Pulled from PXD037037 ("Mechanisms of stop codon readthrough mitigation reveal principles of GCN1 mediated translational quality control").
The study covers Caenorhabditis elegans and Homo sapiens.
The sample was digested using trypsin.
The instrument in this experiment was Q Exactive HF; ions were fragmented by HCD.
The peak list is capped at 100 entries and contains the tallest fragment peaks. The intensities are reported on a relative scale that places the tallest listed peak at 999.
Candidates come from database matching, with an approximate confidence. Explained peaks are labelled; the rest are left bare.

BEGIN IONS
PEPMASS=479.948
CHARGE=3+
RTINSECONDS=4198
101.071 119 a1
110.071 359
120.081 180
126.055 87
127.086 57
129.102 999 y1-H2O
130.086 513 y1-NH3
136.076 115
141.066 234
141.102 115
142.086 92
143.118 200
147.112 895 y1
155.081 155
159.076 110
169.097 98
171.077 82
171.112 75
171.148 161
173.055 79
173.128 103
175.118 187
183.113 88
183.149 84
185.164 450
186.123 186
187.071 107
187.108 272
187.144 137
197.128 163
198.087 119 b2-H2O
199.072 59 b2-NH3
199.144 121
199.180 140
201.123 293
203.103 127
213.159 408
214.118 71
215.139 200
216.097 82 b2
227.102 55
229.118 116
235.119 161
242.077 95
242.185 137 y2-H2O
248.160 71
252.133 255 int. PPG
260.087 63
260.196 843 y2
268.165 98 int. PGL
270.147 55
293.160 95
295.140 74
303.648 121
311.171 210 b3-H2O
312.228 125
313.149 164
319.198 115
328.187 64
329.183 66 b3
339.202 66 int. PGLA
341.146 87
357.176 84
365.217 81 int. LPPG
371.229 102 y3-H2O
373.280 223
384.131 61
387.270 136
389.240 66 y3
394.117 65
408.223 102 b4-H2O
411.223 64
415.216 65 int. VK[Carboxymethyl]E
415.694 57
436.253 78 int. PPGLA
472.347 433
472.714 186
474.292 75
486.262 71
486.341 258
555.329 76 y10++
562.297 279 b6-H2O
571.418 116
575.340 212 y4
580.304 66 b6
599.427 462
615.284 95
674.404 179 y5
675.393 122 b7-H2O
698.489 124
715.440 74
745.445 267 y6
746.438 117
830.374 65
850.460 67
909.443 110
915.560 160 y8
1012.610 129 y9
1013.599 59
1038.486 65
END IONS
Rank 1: QSLPPGLAVK[Carboxymethyl]ELK
Assignment confidence: medium
Neutral mass: 1436.822 Da